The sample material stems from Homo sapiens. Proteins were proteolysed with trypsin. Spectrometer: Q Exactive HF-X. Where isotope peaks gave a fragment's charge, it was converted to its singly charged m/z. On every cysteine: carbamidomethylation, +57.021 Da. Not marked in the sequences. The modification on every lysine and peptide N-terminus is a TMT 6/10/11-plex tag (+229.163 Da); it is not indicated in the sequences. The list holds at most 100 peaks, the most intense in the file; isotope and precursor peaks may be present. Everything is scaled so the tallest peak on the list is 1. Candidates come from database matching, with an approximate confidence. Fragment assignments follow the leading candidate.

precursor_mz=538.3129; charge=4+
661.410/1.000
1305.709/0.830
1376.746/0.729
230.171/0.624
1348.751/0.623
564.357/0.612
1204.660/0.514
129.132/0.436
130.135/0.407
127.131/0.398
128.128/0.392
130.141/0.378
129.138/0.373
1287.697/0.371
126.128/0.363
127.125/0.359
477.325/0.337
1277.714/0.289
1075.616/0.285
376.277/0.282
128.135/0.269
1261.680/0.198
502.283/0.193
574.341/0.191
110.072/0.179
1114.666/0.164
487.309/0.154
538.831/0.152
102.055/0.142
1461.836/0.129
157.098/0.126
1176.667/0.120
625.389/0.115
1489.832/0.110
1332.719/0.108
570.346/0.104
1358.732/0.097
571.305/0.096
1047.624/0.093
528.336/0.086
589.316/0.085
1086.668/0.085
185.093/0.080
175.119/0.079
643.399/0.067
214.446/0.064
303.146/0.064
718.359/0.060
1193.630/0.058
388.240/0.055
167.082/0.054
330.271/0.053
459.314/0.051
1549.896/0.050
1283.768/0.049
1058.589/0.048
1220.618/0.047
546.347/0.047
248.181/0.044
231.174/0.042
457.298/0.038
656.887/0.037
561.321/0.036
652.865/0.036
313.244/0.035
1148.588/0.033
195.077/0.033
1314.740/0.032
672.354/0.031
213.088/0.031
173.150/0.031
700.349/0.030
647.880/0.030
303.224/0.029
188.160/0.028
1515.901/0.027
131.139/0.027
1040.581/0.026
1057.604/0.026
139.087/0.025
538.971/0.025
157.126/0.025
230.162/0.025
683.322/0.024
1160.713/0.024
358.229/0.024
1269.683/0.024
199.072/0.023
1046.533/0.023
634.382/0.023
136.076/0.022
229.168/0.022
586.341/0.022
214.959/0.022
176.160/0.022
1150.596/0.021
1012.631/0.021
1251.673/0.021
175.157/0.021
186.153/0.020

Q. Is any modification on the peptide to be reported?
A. No, none to report.

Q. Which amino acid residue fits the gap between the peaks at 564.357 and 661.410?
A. A residue mass of 97.053, that of proline (P), matches the observed gap of 97.053.

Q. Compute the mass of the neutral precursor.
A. It is 2149.222 Da, since (m/z − 1.00728) × 4 gives that value.

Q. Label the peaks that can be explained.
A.
376.28 y1 +K
477.33 y2 +T
564.36 y3 +S
661.41 y4 +P
388.24 b2 +TG
502.28 b3 +N
589.32 b4 +S
718.36 b5 +E
1075.62 b6 +K
1204.66 b7 +E
1305.71 b8 +T
1376.75 b9 +A
1489.83 b10 +L
459.31 y2-H2O
230.16 y2-H2O 2+
546.35 y3-H2O
643.40 y4-H2O
571.31 b4-H2O
700.35 b5-H2O
1057.60 b6-H2O
1058.59 b6-NH3
1287.70 b8-H2O
1358.73 b9-H2O
303.22 a1
561.32 a4
1047.62 a6
1176.67 a7
1277.71 a8
1348.75 a9
1461.84 a10
157.10 PS-CO internal
167.08 PS-H2O internal
185.09 PS internal
487.31 EK internal
574.34 SEK internal
102.06 imm E
230.17 tag ion
126.13 reporter
127.13 reporter
127.13 reporter
128.13 reporter
128.14 reporter
129.13 reporter
129.14 reporter
130.14 reporter
130.14 reporter
131.14 reporter
231.17 tag ion isotope

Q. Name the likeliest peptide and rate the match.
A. TGNSEKETALPSTK
Confidence in the match: 99%

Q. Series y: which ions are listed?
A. y1, y2, y3 and y4.

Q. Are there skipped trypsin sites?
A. The chain stayed uncut after K6, which makes 1.

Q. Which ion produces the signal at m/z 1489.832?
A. m/z 1489.832 is identified as b10, representing the first 10 residues (TGNSEKETAL), charge 1+.